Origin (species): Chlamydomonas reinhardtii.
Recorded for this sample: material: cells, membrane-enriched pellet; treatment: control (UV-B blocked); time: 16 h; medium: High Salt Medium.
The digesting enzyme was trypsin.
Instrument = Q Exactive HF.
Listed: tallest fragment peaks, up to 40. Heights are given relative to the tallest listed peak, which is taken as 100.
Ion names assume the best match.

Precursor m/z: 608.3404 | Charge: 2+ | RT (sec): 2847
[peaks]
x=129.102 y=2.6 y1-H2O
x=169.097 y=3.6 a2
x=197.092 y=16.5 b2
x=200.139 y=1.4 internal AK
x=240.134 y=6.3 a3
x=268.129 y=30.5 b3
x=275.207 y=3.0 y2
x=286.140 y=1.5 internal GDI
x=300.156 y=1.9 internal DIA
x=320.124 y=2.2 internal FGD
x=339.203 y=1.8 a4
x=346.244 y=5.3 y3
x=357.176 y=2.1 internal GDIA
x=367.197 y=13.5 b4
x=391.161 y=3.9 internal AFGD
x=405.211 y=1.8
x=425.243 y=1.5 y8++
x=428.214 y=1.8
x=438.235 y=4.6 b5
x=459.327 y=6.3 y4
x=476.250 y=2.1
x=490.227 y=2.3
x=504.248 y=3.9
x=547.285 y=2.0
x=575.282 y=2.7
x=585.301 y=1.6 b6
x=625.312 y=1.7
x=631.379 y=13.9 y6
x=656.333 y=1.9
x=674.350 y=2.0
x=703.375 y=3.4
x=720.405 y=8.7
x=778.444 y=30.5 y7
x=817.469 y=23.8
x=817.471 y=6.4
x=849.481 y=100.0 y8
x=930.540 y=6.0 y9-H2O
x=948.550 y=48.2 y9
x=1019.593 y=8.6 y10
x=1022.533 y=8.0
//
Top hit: (+27.99)-PAAVAFGDIAKK (0.85) / something unlisted (0.15)
Bonds covered: 8 of 11 | Protein: Uncharacterized protein (CHLRE_01g013700v5, A8HPF4) | Location: 2-13 | Organism: Chlamydomonas reinhardtii | Precursor neutral mass: 1214.666 Da | Order taken from the database: P1-A2, G7-D8